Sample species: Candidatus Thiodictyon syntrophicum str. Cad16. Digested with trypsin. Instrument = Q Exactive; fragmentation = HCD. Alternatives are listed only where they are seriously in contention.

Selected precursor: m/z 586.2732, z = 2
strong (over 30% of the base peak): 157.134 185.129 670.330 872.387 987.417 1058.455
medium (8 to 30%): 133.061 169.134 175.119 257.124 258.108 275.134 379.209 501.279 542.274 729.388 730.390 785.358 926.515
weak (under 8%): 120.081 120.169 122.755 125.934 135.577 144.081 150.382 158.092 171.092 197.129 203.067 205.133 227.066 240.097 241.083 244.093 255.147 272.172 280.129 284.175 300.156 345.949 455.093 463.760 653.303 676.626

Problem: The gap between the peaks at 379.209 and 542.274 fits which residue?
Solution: The gap comes to 163.065. The residue that fits is tyrosine (Y), residue mass 163.063.

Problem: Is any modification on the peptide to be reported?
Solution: None to report.

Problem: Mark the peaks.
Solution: 175.119 y1 | 379.209 y3 | 542.274 y4 | 670.330 y5 | 785.358 y6 | 872.387 y7 | 987.417 y8 | 1058.455 y9 | 185.129 b2 | 300.156 b3 | 158.092 y1-NH3 | 653.303 y5-NH3 | 157.134 a2 | 203.067 internal DS | 244.093 internal DQ | 120.081 imm F

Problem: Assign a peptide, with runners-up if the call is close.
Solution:
  IADSDQYGFR	secure, 99%

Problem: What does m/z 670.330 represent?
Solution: m/z 670.330 is identified as y5, representing the last 5 residues (QYGFR), charge 1+.